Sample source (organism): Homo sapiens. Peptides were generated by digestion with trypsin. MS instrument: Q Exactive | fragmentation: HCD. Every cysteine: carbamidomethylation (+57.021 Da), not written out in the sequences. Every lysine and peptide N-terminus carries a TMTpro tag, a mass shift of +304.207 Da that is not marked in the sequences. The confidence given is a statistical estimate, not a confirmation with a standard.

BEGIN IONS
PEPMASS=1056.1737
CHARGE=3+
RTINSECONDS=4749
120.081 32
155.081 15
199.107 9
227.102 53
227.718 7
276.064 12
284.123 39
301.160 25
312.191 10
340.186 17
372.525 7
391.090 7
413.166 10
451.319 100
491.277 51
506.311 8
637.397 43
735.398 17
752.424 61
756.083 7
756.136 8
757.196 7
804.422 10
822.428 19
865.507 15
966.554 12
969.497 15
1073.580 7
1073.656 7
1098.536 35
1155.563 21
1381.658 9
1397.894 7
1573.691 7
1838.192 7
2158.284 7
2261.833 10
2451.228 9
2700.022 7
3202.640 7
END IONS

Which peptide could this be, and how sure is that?
  ADPFSFEGPEIVDCDGCTIDWK | near certain, 99%

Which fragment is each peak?
ion	m/z
y1	451.319
y3	752.424
int. PE	227.102
b2	491.277
y2	637.397
int. EGP	284.123
b7	1098.536
imm F	120.081
b8	1155.563
b5	822.428
b4	735.398
int. PEI	340.186
int. GP	155.081
y4	865.507
b6	969.497
y5	966.554
int. DC	276.064
int. EGPE	413.166
b5-H2O	804.422
b10	1381.658
int. PE-CO	199.107
int. DCD	391.090
y10	1573.691

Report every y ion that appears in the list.
y1, y2, y3, y4, y5 and y10.